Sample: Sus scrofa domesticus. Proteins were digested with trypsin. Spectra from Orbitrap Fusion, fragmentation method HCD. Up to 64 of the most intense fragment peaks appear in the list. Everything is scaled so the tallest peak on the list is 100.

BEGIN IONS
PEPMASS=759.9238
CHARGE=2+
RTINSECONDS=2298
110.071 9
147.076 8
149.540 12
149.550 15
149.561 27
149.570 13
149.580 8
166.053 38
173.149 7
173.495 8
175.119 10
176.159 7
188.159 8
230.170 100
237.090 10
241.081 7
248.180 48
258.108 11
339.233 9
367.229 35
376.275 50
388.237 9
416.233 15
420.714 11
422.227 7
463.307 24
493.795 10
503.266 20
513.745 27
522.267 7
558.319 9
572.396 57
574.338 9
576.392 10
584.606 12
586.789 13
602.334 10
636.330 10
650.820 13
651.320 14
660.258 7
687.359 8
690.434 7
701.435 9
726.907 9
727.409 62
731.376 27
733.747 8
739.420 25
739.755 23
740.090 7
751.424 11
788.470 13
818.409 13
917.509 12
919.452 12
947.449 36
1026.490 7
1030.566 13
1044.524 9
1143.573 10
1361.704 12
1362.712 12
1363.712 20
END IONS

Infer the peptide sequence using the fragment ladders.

The neutral mass of the precursor (m/z 759.9238, 2+) is 1517.833 Da.

The y ladder begins at 19.018 (water plus a proton) and is read from the C-terminus:
y1 376.275: +357.257 = K(+229.16)
y3 572.396: +196.121 = a gap consistent with P + V
y4 701.435: +129.039 = E
y5 788.470: +87.035 = S
y6 917.509: +129.039 = E
Gap from the last y ion to MH+: 601.33 = maybe W + W, after taking off the terminal +229.16

b series, N-terminal end first, starting from the mass of a proton (1.007):
b(n) 416.233: +415.226 = a gap consistent with W, or A + D, or E + G, after taking off the terminal +229.16
b(n) 503.266: +87.033 = S
b(n) 602.334: +99.068 = V
b(n) 731.376: +129.042 = E
b(n) 818.409: +87.033 = S
b(n) 947.449: +129.040 = E
b(n) 1143.573: +196.124 = a gap consistent with P + V
Last b ion to whole peptide (MH+, less water): 357.26 = K(+229.16)

Result: [415.226 Da]SVESE[196.124 Da]K(tmt), incomplete where a mass is shown.

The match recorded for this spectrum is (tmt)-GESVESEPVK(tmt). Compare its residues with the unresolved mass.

415.226 = (tmt)-GE (calculated 415.227)
196.124 = PV (calculated 196.121)
Total: 1517.834 Da calculated, 1517.833 Da from the precursor.

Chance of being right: 0.99
Ion assignments:
  376.275 y1
  572.396 y3
  701.435 y4
  788.470 y5
  917.509 y6
  416.233 b2
  503.266 b3
  602.334 b4
  731.376 b5
  818.409 b6
  947.449 b7
  1143.573 b9
  1026.490 b8-H2O
  388.237 a2
  574.338 a4
  919.452 a7
  230.170 tag ion